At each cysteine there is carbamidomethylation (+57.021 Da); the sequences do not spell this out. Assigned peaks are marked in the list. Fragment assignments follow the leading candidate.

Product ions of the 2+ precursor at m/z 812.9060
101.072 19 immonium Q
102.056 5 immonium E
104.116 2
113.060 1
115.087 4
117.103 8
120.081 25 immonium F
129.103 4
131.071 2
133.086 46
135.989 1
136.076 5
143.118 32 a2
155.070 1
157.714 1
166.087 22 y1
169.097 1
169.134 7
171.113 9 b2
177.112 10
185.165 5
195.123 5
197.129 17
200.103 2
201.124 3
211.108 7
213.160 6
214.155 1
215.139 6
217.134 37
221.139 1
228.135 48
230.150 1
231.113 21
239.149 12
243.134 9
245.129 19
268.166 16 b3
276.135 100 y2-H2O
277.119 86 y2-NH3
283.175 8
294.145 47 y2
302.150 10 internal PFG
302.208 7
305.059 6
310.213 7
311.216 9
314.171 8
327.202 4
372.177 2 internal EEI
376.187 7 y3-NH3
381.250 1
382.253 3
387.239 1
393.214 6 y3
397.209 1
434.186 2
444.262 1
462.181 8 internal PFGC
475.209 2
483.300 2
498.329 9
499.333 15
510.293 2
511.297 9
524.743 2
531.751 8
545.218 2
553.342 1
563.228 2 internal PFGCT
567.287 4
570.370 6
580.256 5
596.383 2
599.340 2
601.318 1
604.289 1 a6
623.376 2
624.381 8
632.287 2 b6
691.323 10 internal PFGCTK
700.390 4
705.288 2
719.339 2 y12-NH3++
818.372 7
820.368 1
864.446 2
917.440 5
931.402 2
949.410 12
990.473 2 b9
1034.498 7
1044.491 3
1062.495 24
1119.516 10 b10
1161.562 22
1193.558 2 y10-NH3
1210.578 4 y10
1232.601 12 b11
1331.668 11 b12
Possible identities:
1. GLPFGCTKEEIVQF | 0.99
Mods: only the fixed ones
Theoretical neutral mass: 1623.7967 Da
Matched intensity: 46%
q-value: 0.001
From protein: Heterogeneous nuclear ribonucleoprotein F (Hnrnpf, Q9Z2X1)
Neutral mass: 1623.797 Da
Peptide ends: one end was not made by the enzyme

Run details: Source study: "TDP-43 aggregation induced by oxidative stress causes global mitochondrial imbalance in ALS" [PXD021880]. The biological material was derived from Mus musculus. Proteolytic enzyme: trypsin. Instrument: Q Exactive HF. The peak lists were processed by MaxQuant, which moves fragments of known charge to their 1+ m/z.